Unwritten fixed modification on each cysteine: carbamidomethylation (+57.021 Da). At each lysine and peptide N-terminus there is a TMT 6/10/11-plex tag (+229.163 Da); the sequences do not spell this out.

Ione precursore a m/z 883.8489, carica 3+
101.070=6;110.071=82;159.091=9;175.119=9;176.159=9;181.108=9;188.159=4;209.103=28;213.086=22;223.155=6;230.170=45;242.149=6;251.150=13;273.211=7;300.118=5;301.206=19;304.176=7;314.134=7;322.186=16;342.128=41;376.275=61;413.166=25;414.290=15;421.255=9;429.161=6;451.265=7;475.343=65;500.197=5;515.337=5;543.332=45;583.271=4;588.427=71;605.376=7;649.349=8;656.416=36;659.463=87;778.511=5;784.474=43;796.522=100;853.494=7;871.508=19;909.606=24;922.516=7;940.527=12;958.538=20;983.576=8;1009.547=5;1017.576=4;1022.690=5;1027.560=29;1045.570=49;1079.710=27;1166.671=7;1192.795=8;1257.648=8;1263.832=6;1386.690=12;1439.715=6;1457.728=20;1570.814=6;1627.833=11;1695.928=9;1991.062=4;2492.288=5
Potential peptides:
* ALEIQSSSPDEAIGLLHAIVK, probability 0.99
PTMs: only the fixed ones
Calculated mass: 2648.5155 Da
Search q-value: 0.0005
Protein match: PCI domain-containing protein (NEMVEDRAFT_v1g219029, A7SXG5)
Protein positions: 8-28
Protein's organism: Nematostella vectensis
Precursor neutral mass: 2648.525 Da
Order not shown by the fragments: P9-D10
Explained peaks:
101.070=6 = Imm-Q;110.071=82 = Imm-H;159.091=9 = unassigned;175.119=9 = unassigned;176.159=9 = unassigned;181.108=9 = int. HA-CO;188.159=4 = unassigned;209.103=28 = int. HA;213.086=22 = int. PD;223.155=6 = int. LH-CO;230.170=45 = intact tag;242.149=6 = int. IQ;251.150=13 = int. LH;273.211=7 = a1;300.118=5 = int. SPD;301.206=19 = b1;304.176=7 = unassigned;314.134=7 = unassigned;322.186=16 = int. LHA;342.128=41 = int. PDE;376.275=61 = y1;413.166=25 = int. PDEA;414.290=15 = b2;421.255=9 = int. GLLH;429.161=6 = int. SPDE;451.265=7 = unassigned;475.343=65 = y2;500.197=5 = unassigned;515.337=5 = a3;543.332=45 = b3;583.271=4 = int. PDEAIG;588.427=71 = y3;605.376=7 = unassigned;649.349=8 = unassigned;656.416=36 = b4;659.463=87 = y4;778.511=5 = unassigned;784.474=43 = b5;796.522=100 = y5;853.494=7 = b6-H2O;871.508=19 = b6;909.606=24 = y6;922.516=7 = unassigned;940.527=12 = b7-H2O;958.538=20 = b7;983.576=8 = unassigned;1009.547=5 = unassigned;1017.576=4 = a8;1022.690=5 = y7;1027.560=29 = b8-H2O;1045.570=49 = b8;1079.710=27 = y8;1166.671=7 = unassigned;1192.795=8 = y9;1257.648=8 = b10;1263.832=6 = y10;1386.690=12 = b11;1439.715=6 = b12-H2O;1457.728=20 = b12;1570.814=6 = b13;1627.833=11 = b14;1695.928=9 = unassigned;1991.062=4 = b17;2492.288=5 = unassigned

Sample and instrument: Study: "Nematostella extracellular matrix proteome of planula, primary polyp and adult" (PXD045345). The sample was sourced from Nematostella vectensis. The sample: material: decellularized mesoglea (extracellular matrix). Protease for the digest: trypsin. Run on Q Exactive.